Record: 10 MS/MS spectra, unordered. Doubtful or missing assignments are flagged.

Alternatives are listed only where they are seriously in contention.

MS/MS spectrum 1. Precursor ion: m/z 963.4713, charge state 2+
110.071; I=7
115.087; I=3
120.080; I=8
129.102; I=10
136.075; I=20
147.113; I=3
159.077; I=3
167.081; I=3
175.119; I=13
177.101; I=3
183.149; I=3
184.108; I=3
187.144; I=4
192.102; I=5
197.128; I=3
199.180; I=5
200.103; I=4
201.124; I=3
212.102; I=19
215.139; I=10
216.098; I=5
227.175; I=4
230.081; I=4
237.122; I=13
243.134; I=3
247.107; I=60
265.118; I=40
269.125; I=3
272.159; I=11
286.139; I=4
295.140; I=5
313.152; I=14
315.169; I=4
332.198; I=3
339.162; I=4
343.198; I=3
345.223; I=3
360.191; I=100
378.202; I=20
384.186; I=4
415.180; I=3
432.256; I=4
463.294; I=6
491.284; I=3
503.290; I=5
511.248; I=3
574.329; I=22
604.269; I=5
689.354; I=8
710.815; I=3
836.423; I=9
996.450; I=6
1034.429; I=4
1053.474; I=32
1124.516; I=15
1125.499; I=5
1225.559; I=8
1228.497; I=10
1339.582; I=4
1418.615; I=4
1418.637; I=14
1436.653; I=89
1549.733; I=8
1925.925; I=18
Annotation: 175.119: y1; 604.269: y5; 1034.429: y9; 159.077: b2; 272.159: b3; 343.198: b4; 1436.653: y13-H2O; 110.071: immonium H
Leading candidate: SALAQLLGHDISDDEQGR as its M+1 isotope
Certainty: 30%

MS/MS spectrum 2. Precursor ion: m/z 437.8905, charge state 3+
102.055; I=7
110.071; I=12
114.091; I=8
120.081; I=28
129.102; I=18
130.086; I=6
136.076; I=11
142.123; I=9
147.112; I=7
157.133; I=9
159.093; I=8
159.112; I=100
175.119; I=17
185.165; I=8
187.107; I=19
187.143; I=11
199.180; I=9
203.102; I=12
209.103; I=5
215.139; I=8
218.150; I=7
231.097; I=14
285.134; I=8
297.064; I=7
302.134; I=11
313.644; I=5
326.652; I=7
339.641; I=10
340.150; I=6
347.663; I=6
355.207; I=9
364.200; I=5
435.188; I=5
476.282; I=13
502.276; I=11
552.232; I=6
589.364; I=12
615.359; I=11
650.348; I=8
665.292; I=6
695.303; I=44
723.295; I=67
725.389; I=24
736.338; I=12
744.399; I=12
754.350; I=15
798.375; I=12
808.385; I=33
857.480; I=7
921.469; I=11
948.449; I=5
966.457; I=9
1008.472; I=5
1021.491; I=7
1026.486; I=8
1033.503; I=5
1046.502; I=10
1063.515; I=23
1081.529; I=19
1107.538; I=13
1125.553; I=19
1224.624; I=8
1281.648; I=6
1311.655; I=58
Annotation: 175.119: y1; 476.282: y4; 589.364: y5; 1026.486: y9; 1125.553: y10; 1224.624: y11; 187.107: b2; 552.232: b5; 723.295: b7; 1008.472: y9-H2O; 1107.538: y10-H2O; 159.112: a2; 695.303: a7; 1311.655: p
Leading candidate: SVVIDGNLITSR with a calcium ion in place of two protons (+37.947 Da); the site is not settled
Certainty: 90%

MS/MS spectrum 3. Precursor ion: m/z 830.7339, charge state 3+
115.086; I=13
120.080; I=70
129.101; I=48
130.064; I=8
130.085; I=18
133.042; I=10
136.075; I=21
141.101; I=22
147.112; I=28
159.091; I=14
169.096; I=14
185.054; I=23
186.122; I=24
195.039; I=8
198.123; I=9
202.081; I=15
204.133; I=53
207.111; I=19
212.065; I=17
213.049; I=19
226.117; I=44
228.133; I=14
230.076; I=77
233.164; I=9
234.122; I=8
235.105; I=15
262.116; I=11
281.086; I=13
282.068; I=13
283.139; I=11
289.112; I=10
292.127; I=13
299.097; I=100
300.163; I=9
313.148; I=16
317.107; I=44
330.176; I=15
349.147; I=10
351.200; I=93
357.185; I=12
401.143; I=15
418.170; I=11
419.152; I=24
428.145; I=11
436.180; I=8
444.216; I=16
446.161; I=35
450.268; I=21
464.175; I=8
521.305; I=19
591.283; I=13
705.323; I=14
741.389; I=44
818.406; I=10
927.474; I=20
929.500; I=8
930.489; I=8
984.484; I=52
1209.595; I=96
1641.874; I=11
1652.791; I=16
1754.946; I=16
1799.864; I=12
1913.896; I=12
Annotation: 147.112: y1; 204.133: y2; 351.200: y3; 450.268: y4; 521.305: y5; 741.389: y7; 984.484: y9; 1209.595: y11; 1799.864: y16; 230.076: b2; 317.107: b3; 464.175: b4; 129.101: y1-H2O; 130.085: y1-NH3; 186.122: y2-H2O; 212.065: b2-H2O; 213.049: b2-NH3; 299.097: b3-H2O; 446.161: b4-H2O; 202.081: a2; 289.112: a3; 436.180: a4; 198.123: internal PQ-CO; 207.111: internal SF-CO; 226.117: internal PQ; 228.133: internal LN; 234.122: internal NF-CO; 235.105: internal SF; 262.116: internal NF; 283.139: internal PQG; 292.127: internal FSG; 300.163: internal K(cam)N; 330.176: internal SGK(cam); 349.147: internal NSF; 357.185: internal GK(cam)N; 444.216: internal SGK(cam)N; 120.080: immonium F; 136.075: immonium Y; 159.091: immonium W
Leading candidate: DNSFLNFSGK(cam)NPQGWGYAVFGK
Certainty: 70%

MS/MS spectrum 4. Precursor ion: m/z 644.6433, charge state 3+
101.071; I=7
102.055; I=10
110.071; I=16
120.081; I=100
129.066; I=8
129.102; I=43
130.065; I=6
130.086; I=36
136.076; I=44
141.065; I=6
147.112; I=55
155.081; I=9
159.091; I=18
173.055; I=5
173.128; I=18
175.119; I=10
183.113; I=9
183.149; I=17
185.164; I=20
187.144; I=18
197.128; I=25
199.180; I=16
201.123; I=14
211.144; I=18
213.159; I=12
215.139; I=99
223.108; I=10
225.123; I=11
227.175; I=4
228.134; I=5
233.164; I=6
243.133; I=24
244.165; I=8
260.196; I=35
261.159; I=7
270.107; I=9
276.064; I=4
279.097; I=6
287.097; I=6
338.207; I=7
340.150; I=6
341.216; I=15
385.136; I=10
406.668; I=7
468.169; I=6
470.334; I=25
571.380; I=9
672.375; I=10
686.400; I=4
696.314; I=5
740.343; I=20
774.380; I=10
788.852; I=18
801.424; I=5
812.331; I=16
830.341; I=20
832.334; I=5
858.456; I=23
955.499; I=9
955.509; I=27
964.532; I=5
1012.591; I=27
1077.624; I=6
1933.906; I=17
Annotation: 147.112: y1; 260.196: y2; 187.144: y3^2; 470.334: y4; 571.380: y5; 686.400: y6; 801.424: y7; 858.456: y8; 955.509: y9; 788.852: y14^2; 243.133: b2; 129.102: y1-H2O; 130.086: y1-NH3; 225.123: b2-H2O; 338.207: b3-H2O; 102.055: a1; 215.139: a2; 155.081: internal PG; 173.055: internal GD; 173.128: internal LS-CO; 183.113: internal LS-H2O; 183.149: internal PI-CO; 199.180: internal LL-CO; 201.123: internal LS; 211.144: internal PI; 227.175: internal LL; 270.107: internal PGD; 385.136: internal PGDD; 120.081: immonium F; 136.076: immonium Y
Leading candidate: ELLSSYDFPGDDTPIIK with a sodium ion in place of a proton (+21.982 Da) (unlocalised)
Certainty: 90%

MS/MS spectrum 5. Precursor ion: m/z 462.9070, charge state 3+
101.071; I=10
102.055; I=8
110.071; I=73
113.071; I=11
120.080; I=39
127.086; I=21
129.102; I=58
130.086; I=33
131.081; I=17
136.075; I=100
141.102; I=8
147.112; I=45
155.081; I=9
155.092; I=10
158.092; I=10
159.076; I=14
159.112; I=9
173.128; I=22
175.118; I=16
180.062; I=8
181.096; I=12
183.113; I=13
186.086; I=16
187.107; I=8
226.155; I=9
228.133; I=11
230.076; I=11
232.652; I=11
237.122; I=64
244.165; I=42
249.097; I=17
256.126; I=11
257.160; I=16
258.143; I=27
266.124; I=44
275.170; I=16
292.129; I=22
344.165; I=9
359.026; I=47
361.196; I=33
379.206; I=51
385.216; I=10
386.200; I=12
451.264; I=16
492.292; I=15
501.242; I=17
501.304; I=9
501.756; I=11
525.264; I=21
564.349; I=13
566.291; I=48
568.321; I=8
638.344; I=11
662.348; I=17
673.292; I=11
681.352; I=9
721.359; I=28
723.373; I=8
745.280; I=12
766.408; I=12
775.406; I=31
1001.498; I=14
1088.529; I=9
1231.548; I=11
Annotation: 147.112: y1; 275.170: y2; 566.291: y4; 266.124: b2; 379.206: b3; 492.292: b4; 721.359: b6; 129.102: y1-H2O; 130.086: y1-NH3; 257.160: y2-H2O; 258.143: y2-NH3; 385.216: y3-H2O; 386.200: y3-NH3; 249.097: b2-NH3; 361.196: b3-H2O; 101.071: immonium Q; 110.071: immonium H; 136.075: immonium Y
Leading candidate: HQLINDVYQQK as its M+1 isotope
Certainty: 75%
Alternative assignments: HQLIN(deam)DVYQQK, probability 15%
The 1 Da shift has two readings: isotope or deamidation.

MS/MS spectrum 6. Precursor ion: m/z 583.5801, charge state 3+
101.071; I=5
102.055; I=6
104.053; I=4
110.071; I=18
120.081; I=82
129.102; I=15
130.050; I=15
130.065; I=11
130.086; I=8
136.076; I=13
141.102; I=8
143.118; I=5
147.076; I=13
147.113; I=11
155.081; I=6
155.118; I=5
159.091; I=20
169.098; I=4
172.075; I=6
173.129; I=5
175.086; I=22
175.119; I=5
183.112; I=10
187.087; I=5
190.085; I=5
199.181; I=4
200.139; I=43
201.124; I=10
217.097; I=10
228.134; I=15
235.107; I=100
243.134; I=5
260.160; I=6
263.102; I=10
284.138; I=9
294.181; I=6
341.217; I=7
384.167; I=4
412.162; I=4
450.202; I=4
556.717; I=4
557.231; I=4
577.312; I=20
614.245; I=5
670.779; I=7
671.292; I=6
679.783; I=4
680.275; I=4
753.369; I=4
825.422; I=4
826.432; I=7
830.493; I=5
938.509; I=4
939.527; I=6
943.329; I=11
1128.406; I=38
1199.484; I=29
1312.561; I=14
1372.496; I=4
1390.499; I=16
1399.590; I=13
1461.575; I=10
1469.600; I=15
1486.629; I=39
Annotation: 147.076: y1; 260.160: y2; 1199.484: y10; 1312.561: y11; 1399.590: y12; 1486.629: y13; 263.102: b2; 1390.499: b12; 130.050: y1-NH3; 243.134: y2-NH3; 341.217: y3-H2O; 1469.600: y13-NH3; 1372.496: b12-H2O; 235.107: a2; 173.129: internal SI-CO; 183.112: internal SI-H2O; 201.124: internal SI; 101.071: immonium Q; 104.053: immonium M; 110.071: immonium H; 120.081: immonium F; 136.076: immonium Y
Leading candidate: DFSSIMAHYDANVLQ + a calcium ion in place of two protons (+37.947 Da) (site open)
Certainty: 90%

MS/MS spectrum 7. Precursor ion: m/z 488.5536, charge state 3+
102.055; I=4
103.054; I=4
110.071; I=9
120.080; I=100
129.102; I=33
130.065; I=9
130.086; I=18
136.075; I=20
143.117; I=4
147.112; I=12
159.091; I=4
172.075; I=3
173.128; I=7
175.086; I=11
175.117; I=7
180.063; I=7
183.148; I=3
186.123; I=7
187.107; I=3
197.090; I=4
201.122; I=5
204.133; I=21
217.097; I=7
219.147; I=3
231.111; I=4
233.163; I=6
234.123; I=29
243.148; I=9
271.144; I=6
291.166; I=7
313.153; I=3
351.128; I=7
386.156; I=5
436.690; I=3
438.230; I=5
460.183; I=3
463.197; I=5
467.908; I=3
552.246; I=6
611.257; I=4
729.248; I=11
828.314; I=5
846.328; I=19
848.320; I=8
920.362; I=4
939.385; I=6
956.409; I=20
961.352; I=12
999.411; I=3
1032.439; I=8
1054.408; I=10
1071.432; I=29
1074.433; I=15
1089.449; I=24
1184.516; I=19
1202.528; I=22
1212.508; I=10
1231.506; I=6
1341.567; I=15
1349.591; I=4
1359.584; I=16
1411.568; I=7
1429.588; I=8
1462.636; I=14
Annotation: 147.112: y1; 204.133: y2; 1089.449: y10; 1202.528: y11; 1349.591: y12; 729.248: b6; 129.102: y1-H2O; 130.086: y1-NH3; 186.123: y2-H2O; 187.107: y2-NH3; 1071.432: y10-H2O; 1184.516: y11-H2O; 234.123: a2; 102.055: immonium E; 120.080: immonium F
Leading candidate: NFLDSNFALAEGK with a calcium ion in place of two protons (+37.947 Da); the site is not settled
Certainty: 90%

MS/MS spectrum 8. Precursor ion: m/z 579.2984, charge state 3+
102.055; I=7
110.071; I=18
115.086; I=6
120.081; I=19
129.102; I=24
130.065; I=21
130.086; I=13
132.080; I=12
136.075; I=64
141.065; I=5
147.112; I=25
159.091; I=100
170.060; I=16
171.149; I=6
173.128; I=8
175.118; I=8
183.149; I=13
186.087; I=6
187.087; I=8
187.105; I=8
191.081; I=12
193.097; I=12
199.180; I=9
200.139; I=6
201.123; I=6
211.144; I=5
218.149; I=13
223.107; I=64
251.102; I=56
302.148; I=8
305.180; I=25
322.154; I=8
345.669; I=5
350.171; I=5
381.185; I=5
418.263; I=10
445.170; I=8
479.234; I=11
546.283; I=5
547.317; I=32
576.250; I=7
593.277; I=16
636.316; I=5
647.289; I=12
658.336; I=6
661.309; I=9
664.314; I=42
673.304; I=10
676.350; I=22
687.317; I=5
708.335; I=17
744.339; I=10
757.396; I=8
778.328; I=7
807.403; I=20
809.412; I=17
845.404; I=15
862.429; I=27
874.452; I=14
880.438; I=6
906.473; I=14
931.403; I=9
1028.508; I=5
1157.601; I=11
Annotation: none
Leading candidate: no reliable match

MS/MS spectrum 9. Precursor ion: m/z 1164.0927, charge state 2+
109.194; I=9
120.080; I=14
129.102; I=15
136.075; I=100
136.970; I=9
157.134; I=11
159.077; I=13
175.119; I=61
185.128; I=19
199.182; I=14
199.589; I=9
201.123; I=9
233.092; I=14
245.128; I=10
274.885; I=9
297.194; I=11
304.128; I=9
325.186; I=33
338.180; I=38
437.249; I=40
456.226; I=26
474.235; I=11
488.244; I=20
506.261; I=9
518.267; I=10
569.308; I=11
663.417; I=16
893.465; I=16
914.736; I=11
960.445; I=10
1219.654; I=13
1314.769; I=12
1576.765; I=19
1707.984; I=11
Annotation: 175.119: y1; 338.180: y2; 437.249: y3; 663.417: y5; 893.465: y7; 1219.654: y11; 185.128: b2; 506.261: b5; 488.244: b5-H2O; 157.134: a2; 159.077: internal SA; 245.128: internal ML; 136.075: immonium Y
Leading candidate: ALYSAMLNENGGVIDDLIVYR as its M+1 isotope
Certainty: 90%
Modifications: none
Calculated monoisotopic mass: 2325.1675 Da

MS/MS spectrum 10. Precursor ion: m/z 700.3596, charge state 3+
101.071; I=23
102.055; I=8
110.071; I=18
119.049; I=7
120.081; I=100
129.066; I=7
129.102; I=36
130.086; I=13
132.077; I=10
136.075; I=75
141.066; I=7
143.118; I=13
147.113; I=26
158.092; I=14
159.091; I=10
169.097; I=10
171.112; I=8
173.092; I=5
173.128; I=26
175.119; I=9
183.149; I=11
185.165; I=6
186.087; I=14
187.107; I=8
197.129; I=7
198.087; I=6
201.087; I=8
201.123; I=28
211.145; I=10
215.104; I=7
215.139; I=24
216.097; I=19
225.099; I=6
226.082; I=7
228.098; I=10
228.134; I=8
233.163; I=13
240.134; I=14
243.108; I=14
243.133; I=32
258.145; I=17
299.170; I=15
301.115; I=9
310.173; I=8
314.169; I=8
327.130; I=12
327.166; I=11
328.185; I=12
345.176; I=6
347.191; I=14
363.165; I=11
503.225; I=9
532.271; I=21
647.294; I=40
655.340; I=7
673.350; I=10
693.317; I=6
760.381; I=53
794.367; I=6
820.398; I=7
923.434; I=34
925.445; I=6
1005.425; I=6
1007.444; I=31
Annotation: 147.113: y1; 347.191: y3; 532.271: y5; 647.294: y6; 760.381: y7; 201.123: b2; 258.145: b3; 673.350: b7; 129.102: y1-H2O; 130.086: y1-NH3; 240.134: b3-H2O; 655.340: b7-H2O; 173.128: a2; 158.092: internal NA-CO; 169.097: internal VS-H2O; 173.092: internal AE-CO; 186.087: internal NA; 187.107: internal VS; 198.087: internal SQ-H2O; 201.087: internal AE; 216.097: internal SQ; 228.134: internal IN; 243.108: internal NQ; 301.115: internal DNA; 345.176: internal SGTV; 363.165: internal SQF; 101.071: immonium Q; 102.055: immonium E; 120.081: immonium F; 136.075: immonium Y
Leading candidate: ISGTVSQFINQYLDNAAEK as its M+1 isotope
Certainty: 85%
Modifications: none
Calculated monoisotopic mass: 2097.0378 Da

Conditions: The sample was digested using trypsin. The mass spectrometer was Q Exactive. Peaks come from MaxQuant's processed lists, in which most multiply charged fragments are given as 1+.